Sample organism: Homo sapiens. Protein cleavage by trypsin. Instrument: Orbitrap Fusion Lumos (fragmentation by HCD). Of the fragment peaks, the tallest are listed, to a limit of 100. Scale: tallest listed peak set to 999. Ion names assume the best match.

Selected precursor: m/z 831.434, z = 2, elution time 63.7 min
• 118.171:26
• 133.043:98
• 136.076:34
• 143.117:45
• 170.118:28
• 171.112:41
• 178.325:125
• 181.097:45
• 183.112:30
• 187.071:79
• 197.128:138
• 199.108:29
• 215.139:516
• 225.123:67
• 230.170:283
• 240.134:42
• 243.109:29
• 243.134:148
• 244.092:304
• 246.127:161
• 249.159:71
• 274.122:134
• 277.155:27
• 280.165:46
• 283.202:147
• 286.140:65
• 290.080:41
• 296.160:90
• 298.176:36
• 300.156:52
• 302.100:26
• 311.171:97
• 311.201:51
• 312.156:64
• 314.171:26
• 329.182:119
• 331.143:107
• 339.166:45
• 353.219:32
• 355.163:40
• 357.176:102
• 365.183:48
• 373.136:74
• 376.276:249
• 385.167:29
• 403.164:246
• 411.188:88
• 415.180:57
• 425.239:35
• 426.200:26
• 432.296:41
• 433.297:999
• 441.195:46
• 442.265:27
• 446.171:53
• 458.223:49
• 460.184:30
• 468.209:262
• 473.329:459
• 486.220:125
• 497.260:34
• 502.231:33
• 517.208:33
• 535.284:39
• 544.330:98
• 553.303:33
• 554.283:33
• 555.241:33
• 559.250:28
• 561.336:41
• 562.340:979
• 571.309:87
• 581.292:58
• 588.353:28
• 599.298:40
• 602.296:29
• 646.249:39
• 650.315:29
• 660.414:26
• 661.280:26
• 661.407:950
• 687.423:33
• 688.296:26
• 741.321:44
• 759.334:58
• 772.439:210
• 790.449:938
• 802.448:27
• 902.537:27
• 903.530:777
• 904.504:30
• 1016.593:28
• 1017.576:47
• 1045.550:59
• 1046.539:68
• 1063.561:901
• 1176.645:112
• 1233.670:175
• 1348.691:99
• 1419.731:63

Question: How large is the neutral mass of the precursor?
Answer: Using (m/z − 1.00728) × 2, the mass is 1660.853 Da.

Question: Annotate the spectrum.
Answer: 376.28 [y1] | 433.30 [y2] | 562.34 [y3] | 661.41 [y4] | 790.45 [y5] | 903.53 [y6] | 1063.56 [y7] | 1176.65 [y8] | 1233.67 [y9] | 1348.69 [y10] | 1419.73 [y11] | 243.13 [b2] | 314.17 [b3] | 486.22 [b5] | 599.30 [b6] | 759.33 [b7] | 544.33 [y3-H2O] | 772.44 [y5-H2O] | 1045.55 [y7-H2O] | 1046.54 [y7-NH3] | 225.12 [b2-H2O] | 296.16 [b3-H2O] | 411.19 [b4-H2O] | 468.21 [b5-H2O] | 581.29 [b6-H2O] | 741.32 [b7-H2O] | 215.14 [a2] | 458.22 [a5] | 571.31 [a6] | 143.12 [int. GL-CO] | 171.11 [int. GL] | 187.07 [int. AD] | 244.09 [int. ADG] | 246.13 [int. LC(cam)-CO] | 274.12 [int. LC(cam)] | 286.14 [int. DGL] | 300.16 [int. IAD] | 331.14 [int. GLC(cam)] | 357.18 [int. IADG] | 403.16 [int. C(cam)LE] | 415.18 [int. EVEG] | 446.17 [int. DGLC(cam)] | 502.23 [int. C(cam)LEV] | 133.04 [immonium C(cam)] | 230.17 [whole tag]

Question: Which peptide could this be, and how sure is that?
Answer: EIADGLC(cam)LEVEGK(tmt) (99%)

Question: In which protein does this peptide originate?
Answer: Translationally-controlled tumor protein (TPT1, P13693), residues 22 to 34.

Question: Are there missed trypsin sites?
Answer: There are none.

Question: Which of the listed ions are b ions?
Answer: b2, b3, b5, b6 and b7.